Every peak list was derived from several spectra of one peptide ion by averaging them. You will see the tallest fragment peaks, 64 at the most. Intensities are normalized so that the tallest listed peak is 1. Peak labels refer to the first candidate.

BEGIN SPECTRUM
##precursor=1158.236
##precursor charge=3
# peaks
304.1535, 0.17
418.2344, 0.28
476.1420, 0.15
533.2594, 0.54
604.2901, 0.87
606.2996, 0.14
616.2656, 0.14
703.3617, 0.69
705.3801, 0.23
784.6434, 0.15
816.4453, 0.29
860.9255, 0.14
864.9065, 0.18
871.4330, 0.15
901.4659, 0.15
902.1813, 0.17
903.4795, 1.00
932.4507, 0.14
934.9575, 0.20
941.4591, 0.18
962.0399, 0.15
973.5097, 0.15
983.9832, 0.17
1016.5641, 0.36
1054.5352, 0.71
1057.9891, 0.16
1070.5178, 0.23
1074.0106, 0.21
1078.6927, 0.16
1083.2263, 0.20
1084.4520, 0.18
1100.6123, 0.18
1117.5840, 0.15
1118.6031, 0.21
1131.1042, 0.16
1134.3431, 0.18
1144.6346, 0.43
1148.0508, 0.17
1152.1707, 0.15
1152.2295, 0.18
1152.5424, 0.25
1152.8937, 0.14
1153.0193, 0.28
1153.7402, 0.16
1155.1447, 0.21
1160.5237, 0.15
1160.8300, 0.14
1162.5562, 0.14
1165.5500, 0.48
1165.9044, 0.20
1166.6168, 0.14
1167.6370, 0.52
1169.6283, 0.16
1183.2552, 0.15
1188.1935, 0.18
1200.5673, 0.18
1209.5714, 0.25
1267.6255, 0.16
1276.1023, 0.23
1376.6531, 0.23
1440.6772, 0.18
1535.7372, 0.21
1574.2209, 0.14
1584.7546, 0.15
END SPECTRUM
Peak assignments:
ion	m/z
y_4	418.2344
y_5	533.2594
y_6	604.2901
y_7	703.3617
y_8	816.4453
y_9	903.4795
y_10	1016.5641
y_11	1117.5840
b_10	941.4591
b_11	1054.5352
b_12	1167.6370
precursor-H2O^3	1152.2295
precursor-NH3^3	1152.5424
y_11 iso1	1118.6031
precursor-NH3^3 iso1	1152.8937
Interpretation: NIVNPSSTGAILC[+57.0215]GPN[+0.9840]EMQEELTLSLVADGVSR (60%); NIVNPSSTGAILC[+57.0215]GPNEMQ[+0.9840]EELTLSLVADGVSR (25%)
The doubt is over which residue is modified.

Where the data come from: Organism of origin: Zea mays. Fragmentation = CID.